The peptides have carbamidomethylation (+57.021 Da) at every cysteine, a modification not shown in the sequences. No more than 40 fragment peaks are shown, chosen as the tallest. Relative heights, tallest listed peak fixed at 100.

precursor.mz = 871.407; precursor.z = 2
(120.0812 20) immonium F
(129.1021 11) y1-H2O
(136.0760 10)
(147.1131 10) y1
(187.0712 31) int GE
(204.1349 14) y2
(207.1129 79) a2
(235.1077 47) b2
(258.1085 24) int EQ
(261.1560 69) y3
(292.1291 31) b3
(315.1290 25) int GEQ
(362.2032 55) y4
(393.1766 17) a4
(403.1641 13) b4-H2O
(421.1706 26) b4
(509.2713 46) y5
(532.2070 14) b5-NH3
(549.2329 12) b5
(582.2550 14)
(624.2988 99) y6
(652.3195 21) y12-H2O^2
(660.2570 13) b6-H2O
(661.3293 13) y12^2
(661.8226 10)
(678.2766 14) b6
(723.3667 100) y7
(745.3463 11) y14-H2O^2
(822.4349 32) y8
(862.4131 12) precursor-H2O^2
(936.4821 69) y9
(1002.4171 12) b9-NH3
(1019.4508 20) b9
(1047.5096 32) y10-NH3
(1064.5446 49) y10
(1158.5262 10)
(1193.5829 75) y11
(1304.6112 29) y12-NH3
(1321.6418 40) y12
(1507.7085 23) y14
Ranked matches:
1. SFGEQEQNVVDFTGGK	99%
Mods: none | Calculated monoisotopic mass: 1740.7955 Da | Source protein: VWA domain-containing protein (WBGene00117461, A0A2A6CH16) | Residues: 1004-1019 | Species: Pristionchus pacificus | Observed mass: 1740.799 Da | Residues the ladder does not order: S1-F2

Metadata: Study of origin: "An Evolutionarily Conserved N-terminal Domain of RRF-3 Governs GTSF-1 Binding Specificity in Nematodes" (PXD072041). The study's record names Caenorhabditis briggsae and Pristionchus pacificus. Sample conditions: material: whole animals (gravid adults); genotype: wild type; treatment: IgG control (rabbit IgG); time: adult; extract: immunoprecipitation. Protein digestion was performed with trypsin. MS instrument: Q Exactive Plus | fragmentation: HCD.